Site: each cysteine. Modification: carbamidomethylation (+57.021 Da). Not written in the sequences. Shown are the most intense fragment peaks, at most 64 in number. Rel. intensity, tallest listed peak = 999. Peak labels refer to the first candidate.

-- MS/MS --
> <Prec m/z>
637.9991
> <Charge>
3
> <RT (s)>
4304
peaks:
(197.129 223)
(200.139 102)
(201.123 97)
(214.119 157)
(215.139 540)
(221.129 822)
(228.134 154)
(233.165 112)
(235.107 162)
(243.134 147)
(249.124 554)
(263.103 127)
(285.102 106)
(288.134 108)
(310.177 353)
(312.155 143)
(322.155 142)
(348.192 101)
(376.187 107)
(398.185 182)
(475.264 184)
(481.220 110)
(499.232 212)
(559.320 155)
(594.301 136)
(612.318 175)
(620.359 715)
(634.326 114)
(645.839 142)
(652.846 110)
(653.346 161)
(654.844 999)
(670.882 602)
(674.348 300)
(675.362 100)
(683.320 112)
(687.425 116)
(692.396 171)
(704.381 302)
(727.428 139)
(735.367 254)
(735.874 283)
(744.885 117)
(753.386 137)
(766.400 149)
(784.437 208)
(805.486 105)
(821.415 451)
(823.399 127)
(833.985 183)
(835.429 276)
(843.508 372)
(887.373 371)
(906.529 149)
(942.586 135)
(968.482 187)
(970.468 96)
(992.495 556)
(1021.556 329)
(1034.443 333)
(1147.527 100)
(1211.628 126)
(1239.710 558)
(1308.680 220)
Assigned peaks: 992.50 (y8+); 215.14 (a2+); 310.18 (y2+); 735.87 (b12-NH3++); 835.43 (y13++); 735.37 (y11++); 766.40 (y6+); 243.13 (b2+); 312.16 (b3-H2O+); 634.33 (y10++)
Likeliest peptide: EISLW[+15.9949]FKPEELVDYK (40%); alternatively other (60%)

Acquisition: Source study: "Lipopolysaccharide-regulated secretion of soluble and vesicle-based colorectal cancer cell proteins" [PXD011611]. Species of origin: Homo sapiens. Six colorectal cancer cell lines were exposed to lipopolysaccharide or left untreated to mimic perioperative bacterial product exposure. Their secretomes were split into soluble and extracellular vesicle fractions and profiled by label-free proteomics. Experimental condition: health: colorectal cancer. The proteins were cleaved with trypsin. Instrument: Q Exactive, HCD.